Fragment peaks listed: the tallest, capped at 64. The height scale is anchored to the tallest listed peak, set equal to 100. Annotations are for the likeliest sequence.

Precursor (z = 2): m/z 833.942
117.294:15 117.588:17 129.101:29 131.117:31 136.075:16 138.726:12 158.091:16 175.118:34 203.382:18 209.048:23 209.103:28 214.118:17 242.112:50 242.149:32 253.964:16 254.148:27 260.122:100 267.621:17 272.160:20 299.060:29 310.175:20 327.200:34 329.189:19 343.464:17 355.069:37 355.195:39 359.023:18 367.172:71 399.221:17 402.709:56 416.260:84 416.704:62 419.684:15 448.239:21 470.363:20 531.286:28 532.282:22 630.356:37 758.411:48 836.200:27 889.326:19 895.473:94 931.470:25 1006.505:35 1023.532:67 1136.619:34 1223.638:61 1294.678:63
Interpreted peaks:
175.118	y1 +R
416.260	y3 +QL
630.356	y5 +VD
758.411	y6 +Q
895.473	y7 +H
448.239	y7^2+
1023.532	y8 +Q
1223.638	y10 +SL
1294.678	y11 +A
260.122	b3 +TGT
531.286	b6 +IAS
1136.619	b11
158.091	y1-NH3
1006.505	y8-NH3
242.112	b3-H2O
355.195	b4-H2O
242.149	internal LQ
254.148	internal GTI-H2O
272.160	internal GTI
Match: TGTIASLQHQVDQLR, 99%
Bonds covered: 11 of 14; From protein: Putative Murein lipoprotein (Modular protein) (NITMOv2_2049, A0A0K2GBY7); Location: 83-97; Neutral mass: 1665.869 Da; Order not shown by the fragments: T1-T3, Q13-L14

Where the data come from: The biological source of the sample is Nitrospira moscoviensis. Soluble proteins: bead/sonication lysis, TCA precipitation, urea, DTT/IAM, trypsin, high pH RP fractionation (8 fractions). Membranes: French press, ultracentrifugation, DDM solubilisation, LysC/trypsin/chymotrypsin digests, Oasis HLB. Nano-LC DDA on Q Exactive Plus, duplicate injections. Conditions of this sample: run type: fraction series; strain: M-1; genome: NZ_CP011801.1; material: cells; medium: NOB mineral salts medium with nitrite; setting: membrane bioreactor, steady state; extract: soluble protein fraction, high pH reversed-phase fractionated; fraction: high pH fraction 5. Enzyme used for proteolysis: trypsin.